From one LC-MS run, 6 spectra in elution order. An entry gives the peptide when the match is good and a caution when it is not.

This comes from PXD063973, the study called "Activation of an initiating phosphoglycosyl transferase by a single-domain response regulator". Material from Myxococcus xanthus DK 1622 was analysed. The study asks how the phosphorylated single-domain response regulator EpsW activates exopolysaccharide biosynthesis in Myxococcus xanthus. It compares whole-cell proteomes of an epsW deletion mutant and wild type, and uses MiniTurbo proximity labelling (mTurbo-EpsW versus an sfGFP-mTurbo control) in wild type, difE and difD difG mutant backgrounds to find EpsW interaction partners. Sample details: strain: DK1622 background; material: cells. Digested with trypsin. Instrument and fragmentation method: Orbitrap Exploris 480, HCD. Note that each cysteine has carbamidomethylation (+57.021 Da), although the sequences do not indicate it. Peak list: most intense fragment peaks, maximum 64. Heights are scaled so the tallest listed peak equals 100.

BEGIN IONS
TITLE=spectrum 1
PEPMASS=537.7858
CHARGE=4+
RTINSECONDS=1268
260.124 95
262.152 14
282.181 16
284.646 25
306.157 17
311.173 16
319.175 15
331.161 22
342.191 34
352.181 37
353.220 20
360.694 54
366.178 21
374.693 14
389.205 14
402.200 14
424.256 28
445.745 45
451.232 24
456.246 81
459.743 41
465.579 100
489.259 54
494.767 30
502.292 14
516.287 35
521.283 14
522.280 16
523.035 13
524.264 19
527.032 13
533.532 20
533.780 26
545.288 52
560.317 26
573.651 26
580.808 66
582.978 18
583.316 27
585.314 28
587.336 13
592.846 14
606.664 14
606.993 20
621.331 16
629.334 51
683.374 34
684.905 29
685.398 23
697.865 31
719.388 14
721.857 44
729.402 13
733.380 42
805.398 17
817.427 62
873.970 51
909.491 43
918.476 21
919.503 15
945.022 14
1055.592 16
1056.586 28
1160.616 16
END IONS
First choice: RKDGQYGLIEPHAPAIAAT(-18.01)GT
Probability: 50%
Not ruled out: RKDGQYGLIEPHAPAIAATGT(-18.01) [35%]
From protein: Ribosome hibernation promoting factor (yfiA, Q1DDE8); Protein positions: 201-221; Observed mass: 2147.114 Da
Peak annotations under the best match: b12+++ (465.579), y3+ (260.124), b10++ (580.808), b15++ (817.427), b13+++ (489.259), b15+++ (545.288), b16++ (873.970), b11++ (629.334), b17++ (909.491), b13++ (733.380), b8++ (459.743), b9++ (516.287), y8+ (683.374), b12++ (697.865), y11++ (494.767), PAIAA internal (424.256), b5+ (585.314), b16+++ isotope (583.316), precursor-NH3++++ isotope (533.780), b5-NH3++ (284.646), b8-NH3++ (451.232), y4+ (331.161), b8+ (918.476), b6-NH3++ (366.178), precursor-NH3++++ (533.532), APAI internal (353.220), b17+++ isotope (606.993), b16+++ (582.978), b7+ (805.398), PHA internal (306.157), b10+ (1160.616), PAI internal (282.181), b6++ (374.693), y5+ (402.200), b17+++ (606.664)

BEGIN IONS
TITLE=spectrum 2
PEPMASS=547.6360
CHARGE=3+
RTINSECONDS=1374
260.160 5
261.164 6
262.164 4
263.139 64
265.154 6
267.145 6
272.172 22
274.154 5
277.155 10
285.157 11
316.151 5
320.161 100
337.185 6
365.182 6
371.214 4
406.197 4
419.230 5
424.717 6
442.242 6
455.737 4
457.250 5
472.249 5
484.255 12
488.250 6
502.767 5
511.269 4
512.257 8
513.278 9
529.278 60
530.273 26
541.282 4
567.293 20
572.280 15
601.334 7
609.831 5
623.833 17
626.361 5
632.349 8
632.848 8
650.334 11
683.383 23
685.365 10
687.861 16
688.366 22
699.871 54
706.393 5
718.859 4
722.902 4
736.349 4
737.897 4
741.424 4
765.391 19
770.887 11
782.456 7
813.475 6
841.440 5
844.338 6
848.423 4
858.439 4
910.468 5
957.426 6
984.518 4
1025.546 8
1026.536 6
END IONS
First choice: VM(+15.99)QLLEQVGLASHAK as its M+1 isotope
Probability: 75%
Observed mass: 1639.886 Da (M+1 peak)
Peak annotations: y7+ (683.383), y5+ (513.278), y8+ (782.456), b5+ (601.334), b4+ (488.250), y4+ (442.242), y6+ (626.361), b7+ (858.439), y10-H2O++ (511.269)

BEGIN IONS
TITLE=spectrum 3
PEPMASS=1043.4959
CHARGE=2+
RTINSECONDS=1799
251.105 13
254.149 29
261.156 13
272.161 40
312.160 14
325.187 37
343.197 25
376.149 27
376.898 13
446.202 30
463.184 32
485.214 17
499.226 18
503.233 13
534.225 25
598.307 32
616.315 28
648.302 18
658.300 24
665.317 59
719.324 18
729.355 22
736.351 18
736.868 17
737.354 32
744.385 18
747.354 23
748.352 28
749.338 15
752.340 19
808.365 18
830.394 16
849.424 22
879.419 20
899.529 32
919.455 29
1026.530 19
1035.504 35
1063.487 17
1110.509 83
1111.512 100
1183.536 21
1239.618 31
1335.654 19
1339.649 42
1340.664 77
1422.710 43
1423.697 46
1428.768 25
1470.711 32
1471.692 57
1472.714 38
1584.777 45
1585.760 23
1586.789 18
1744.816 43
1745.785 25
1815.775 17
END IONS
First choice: VATACLMTKPGGFSPDYSAL
Probability: 90%
Precursor error: -6.6 ppm; From protein: Phosphoribosyl transferase domain protein (MXAN_1075, Q1DDD8); Protein positions: 198-217; Observed mass: 2084.977 Da; Termini: one end was not made by the enzyme; Order not shown by the fragments: V1-T3, T8-K9, P10-F13, P15-L20
Peak annotations: y11+ isotope (1111.512), y11+ (1110.509), y6+ (665.317), y13+ (1339.649), b3+ (272.161), b4-H2O+ (325.187), y14+ (1470.711), b6-H2O+ (598.307), SPDY internal (463.184), PGGFS internal (446.202), b3-H2O+ (254.149), b6+ (616.315), PDY internal (376.149), b4+ (343.197), b7+ (747.354), b7-H2O+ (729.355), y7+ (752.340), b5-H2O+ (485.214), b8-H2O+ (830.394), b5+ (503.233)

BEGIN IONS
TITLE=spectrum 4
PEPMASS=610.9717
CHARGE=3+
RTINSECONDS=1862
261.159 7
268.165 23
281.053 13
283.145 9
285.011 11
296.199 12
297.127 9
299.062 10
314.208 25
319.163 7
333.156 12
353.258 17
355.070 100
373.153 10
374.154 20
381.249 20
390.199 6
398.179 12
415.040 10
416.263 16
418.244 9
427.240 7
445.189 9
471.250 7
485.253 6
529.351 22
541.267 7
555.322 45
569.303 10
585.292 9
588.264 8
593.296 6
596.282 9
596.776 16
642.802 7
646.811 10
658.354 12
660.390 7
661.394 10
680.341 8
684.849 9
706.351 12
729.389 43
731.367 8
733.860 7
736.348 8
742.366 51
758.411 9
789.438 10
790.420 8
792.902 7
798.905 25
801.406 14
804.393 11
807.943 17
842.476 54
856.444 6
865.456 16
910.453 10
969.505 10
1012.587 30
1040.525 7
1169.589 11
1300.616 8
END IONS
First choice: SFIN(+0.98)GLASHVWEVADGK
Probability: 45%
Observed mass: 1829.893 Da
Peak annotations: y14++ (742.366), y15++ (798.905), y7+ (804.393), b9-H2O+ (910.453), y13++ (684.849), y9+ (1040.525), y3+ (319.163), y4+ (390.199)

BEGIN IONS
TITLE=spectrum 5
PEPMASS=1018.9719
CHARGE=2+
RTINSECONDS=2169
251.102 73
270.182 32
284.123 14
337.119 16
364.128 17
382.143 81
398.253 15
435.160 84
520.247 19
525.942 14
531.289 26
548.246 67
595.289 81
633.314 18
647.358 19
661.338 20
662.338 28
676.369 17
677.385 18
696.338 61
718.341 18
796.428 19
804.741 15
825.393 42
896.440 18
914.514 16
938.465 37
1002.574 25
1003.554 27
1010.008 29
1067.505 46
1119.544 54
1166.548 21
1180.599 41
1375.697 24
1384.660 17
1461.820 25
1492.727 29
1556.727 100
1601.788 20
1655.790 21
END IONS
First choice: SYMVGN(+0.98)GFLELETPFM(+15.99)GK
Probability: 90%
Precursor error: +1.1 ppm; From protein: Aspartate--tRNA(Asp/Asn) ligase (aspS, Q1D3C3); Protein positions: 160-177; Observed mass: 2035.929 Da; Order not shown by the fragments: S1-Y2, G5-F8, L11-E12, P14-K18
Peak annotations: y14+ (1556.727), b3+ (382.143), y5+ (595.289), b2+ (251.102), y6+ (696.338), y9+ (1067.505), y10+ (1180.599), y8+ (938.465), y14-CH4SO+ (1492.727), y5-CH4SO+ (531.289), y15+ (1655.790), b3-H2O+ (364.128)

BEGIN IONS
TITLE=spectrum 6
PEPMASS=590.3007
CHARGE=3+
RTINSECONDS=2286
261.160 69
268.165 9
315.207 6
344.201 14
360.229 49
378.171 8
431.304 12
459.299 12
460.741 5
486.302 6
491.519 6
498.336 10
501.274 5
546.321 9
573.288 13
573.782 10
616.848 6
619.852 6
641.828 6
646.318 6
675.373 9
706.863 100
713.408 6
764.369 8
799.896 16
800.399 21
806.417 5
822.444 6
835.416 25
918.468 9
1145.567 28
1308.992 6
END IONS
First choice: no reliable match
Observed mass: 1767.880 Da